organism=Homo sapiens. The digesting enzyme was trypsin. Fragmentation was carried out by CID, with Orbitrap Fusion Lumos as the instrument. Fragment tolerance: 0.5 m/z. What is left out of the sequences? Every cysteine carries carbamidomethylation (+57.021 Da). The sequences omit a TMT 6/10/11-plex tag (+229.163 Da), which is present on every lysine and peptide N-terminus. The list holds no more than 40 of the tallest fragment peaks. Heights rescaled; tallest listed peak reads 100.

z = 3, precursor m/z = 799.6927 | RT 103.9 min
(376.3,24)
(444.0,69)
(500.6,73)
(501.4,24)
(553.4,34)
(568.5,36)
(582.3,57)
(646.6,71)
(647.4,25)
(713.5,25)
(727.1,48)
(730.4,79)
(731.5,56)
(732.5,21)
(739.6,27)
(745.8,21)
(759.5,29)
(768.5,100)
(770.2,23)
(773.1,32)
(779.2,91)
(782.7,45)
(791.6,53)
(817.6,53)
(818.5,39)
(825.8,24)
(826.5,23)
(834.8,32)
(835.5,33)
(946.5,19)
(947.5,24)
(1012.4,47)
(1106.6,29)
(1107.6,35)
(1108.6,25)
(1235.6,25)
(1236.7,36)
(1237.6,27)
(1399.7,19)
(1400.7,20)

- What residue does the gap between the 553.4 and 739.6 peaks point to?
  The spacing comes out at 186.2. That corresponds to tryptophan (W), residue mass 186.1.

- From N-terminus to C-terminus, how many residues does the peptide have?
  Peptide length = 18 residues.

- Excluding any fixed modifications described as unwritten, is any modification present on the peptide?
  Yes. Present: oxidation on M5.

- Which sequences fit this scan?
  ADHWM[+15.9949]LYECESPWAGGSR
Match confidence: firm

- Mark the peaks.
  376.3 y4, 730.4 y7, 817.6 y8, 946.5 y9, 1106.6 y10, 1235.6 y11, 553.4 b3, 739.6 b4, 444.0 b5^2+, 500.6 b6^2+, 646.6 b8^2+, 834.8 b11^2+, 713.5 y7-17, 825.8 b11-18^2+

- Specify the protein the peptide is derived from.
  Acyl-coenzyme A thioesterase 8 (ACOT8, O14734), residues 267 to 284.